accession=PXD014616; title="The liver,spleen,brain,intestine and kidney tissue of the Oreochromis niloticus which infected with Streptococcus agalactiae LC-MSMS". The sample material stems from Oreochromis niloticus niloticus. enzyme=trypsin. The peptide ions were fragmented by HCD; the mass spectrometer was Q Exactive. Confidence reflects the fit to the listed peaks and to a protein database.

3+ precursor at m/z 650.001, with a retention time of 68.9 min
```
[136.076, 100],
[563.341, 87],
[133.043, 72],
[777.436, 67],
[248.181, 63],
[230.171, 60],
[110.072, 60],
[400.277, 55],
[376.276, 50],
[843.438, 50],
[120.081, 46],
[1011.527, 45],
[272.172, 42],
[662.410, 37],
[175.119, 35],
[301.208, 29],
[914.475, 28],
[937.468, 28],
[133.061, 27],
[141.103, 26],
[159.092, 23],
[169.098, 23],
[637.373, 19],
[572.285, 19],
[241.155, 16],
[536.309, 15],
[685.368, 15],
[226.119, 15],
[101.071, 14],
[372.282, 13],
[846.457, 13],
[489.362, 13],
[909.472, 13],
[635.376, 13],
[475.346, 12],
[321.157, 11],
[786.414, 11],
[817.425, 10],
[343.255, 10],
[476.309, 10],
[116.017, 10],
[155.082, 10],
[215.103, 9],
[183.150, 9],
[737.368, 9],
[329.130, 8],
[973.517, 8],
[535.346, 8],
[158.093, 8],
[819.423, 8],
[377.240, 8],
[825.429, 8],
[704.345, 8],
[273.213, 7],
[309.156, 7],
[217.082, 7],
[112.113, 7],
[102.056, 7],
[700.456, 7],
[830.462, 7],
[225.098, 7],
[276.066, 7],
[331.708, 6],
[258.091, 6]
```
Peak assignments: 175.119 (y1 +R), 572.285 (y4 +SFY), 685.368 (y5 +L), 786.414 (y6 +T), 843.438 (y7 +G), 914.475 (y8 +A), 1011.527 (y9 +P), 301.208 (b1 +[TMT6plex]-A), 400.277 (b2 +V), 563.341 (b3 +Y), 662.410 (b4 +V), 777.436 (b5 +D), 937.468 (b6 +C[Carbamidomethyl]), 158.093 (y1-NH3), 321.157 (y2-NH3), 825.429 (y7-H2O), 273.213 (a1), 372.282 (a2), 535.346 (a3), 909.472 (a6), 141.103 (internal-PA-CO), 169.098 (internal-PA), 215.103 (internal-VD), 226.119 (internal-PAG), 258.091 (internal-C[Carbamidomethyl]P), 276.066 (internal-DC[Carbamidomethyl]), 329.130 (internal-C[Carbamidomethyl]PA), 120.081 (immonium F), 133.043 (immonium C(cam)), 136.076 (immonium Y), 230.171 (whole tag)
Assignment: [TMT6plex]-AVYVDC[Carbamidomethyl]PAGTLSFYR [secure, 99%]
Modifications: a TMT 6/10/11-plex tag on the N-terminus and carbamidomethylation on C6